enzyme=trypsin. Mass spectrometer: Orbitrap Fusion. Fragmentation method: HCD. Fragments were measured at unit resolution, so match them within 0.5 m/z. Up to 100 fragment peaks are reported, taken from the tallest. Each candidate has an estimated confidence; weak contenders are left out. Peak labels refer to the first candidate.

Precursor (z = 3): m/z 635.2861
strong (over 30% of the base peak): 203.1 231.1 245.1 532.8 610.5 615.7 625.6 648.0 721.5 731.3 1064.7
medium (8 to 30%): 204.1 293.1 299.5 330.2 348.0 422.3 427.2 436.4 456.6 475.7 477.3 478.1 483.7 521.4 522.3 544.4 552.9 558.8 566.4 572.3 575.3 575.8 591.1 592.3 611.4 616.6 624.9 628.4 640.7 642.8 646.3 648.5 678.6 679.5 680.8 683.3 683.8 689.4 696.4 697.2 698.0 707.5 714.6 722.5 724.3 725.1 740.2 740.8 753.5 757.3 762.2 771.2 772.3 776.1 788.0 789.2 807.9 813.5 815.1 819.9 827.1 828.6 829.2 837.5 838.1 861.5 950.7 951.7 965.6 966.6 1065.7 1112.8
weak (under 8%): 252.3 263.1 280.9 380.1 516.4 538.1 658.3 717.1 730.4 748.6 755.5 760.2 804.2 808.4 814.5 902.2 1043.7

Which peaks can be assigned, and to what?
- 263.1: y2 +ED
- 610.5: y5 +PSY
- 724.3: y6 +N
- 861.5: y7 +H
- 788.0: y14^2+
- 837.5: y15^2+ +V
- 902.2: y16^2+ +E
- 231.1: b2 +TE
- 330.2: b3 +V
- 1043.7: b10
- 648.0: b12^2+ +HN
- 696.4: b13^2+ +P
- 245.1: y2-H2O
- 203.1: a2
- 591.1: b11^2+ or b16^3+
- 611.4: y5 isotope

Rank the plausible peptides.
1) TEVGYSHGIVHNPSYED	99%

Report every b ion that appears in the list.
b2, b3, b10, b12 and b13.

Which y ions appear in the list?
y2, y5, y6, y7, y14, y15 and y16.

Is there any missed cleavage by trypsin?
None.